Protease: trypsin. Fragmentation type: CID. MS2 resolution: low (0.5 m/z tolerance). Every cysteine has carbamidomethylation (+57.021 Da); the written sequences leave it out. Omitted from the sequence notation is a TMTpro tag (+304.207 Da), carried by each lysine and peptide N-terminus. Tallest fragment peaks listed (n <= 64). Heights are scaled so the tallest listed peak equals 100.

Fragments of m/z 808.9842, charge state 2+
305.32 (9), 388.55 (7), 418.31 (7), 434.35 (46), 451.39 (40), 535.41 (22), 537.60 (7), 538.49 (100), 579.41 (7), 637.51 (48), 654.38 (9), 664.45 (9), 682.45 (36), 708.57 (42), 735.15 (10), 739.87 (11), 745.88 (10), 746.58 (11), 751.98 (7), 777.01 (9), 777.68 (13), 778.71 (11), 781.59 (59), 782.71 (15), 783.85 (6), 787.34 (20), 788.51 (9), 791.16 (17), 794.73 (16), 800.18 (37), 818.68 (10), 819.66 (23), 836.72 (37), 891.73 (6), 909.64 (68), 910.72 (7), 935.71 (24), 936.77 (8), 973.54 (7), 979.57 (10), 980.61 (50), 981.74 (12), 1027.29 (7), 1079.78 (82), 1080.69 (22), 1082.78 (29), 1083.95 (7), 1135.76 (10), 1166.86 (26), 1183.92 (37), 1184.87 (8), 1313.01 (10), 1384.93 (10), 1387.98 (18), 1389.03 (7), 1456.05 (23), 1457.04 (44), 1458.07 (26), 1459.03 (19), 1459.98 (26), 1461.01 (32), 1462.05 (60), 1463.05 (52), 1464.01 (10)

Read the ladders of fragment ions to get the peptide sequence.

Given a precursor m/z of 808.9842 and a charge of 2+, the neutral mass equals 1615.954 Da.

In the y series, reading runs from the C-terminus and begins at water plus a proton (19.018):
y1 451.39: +432.37 = K(+304.21)
y2 538.49: +87.10 = S
y3 637.51: +99.02 = V
y4 708.57: +71.06 = A
y5 836.72: +128.15 = Q
y6 935.71: +98.99 = V
y7 1082.78: +147.07 = F
y8 1183.92: +101.14 = T
Taking the last y ion from MH+ leaves 433.04 = E with the terminal +304.21

b ladder (N-terminus first), start = proton (1.007):
b1 434.35: +433.34 = E with the terminal +304.21
b2 535.41: +101.06 = T
b3 682.45: +147.04 = F
b4 781.59: +99.14 = V
b5 909.64: +128.05 = Q
b6 980.61: +70.97 = A
b7 1079.78: +99.17 = V
Delta (MH+ - H2O - last b): 519.17 = a gap (could be K(+304.21) + S, in either order)

ETFVQAVSK, calculated mass 1615.943 Da, is the peptide that was matched.

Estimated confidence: 0.99
Peak annotations:
- b1+, 434.35
- y1+, 451.39
- b2+, 535.41
- y2+, 538.49
- y3+, 637.51
- a3+, 654.38
- b3-H2O+, 664.45
- b3+, 682.45
- y4+, 708.57
- b4+, 781.59
- b4+ iso1, 782.71
- parent-H2O++, 800.18
- y5-H2O+, 818.68
- y5-NH3+, 819.66
- y5+, 836.72
- b5-H2O+, 891.73
- b5+, 909.64
- b5+ iso1, 910.72
- y6+, 935.71
- y6+ iso1, 936.77
- b6+, 980.61
- b6+ iso1, 981.74
- b7+, 1079.78
- b7+ iso1, 1080.69
- y7+, 1082.78
- y7+ iso1, 1083.95
- b8+ or y8-NH3+, 1166.86
- y8+, 1183.92
- y8+ iso1, 1184.87